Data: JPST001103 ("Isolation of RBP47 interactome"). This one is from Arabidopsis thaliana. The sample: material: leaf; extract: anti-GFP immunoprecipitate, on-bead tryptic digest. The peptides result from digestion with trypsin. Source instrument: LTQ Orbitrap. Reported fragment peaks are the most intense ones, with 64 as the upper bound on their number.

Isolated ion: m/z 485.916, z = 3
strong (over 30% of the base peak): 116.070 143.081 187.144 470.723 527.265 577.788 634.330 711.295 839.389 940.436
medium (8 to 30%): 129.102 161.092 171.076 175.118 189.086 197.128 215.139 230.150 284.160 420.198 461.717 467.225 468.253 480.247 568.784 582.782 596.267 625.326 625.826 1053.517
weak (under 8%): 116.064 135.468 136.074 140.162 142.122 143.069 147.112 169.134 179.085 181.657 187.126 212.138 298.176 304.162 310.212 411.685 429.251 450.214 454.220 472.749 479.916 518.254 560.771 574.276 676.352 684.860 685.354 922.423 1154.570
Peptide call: STLTLTKDEYER (high, 99%)
Mods: none
Share of listed intensity explained: 79%
Bonds covered: 11 of 11
Neutral mass: 1454.726 Da
Stretches of unproven order: none
Labelled peaks:
136.074 → Y immonium
161.092 → a2
171.076 → b2-18
175.118 → y1
187.144 → int TL-28
189.086 → b2
197.128 → int TL-18
212.138 → int TK-18
215.139 → int TL
230.150 → int TK
284.160 → b3-18
304.162 → y2
411.685 → y6-17^2+
420.198 → y6^2+
461.717 → y7-18^2+
467.225 → y3
470.723 → y7^2+
479.916 → p-18^3+
480.247 → p-18^3+ 13C
518.254 → y8-18^2+
527.265 → y8^2+
568.784 → y9-18^2+
577.788 → y9^2+
596.267 → y4
625.326 → y10-18^2+
625.826 → y10-18^2+ 13C
634.330 → y10^2+
684.860 → y11^2+
711.295 → y5
839.389 → y6
922.423 → y7-18
940.436 → y7
1053.517 → y8
1154.570 → y9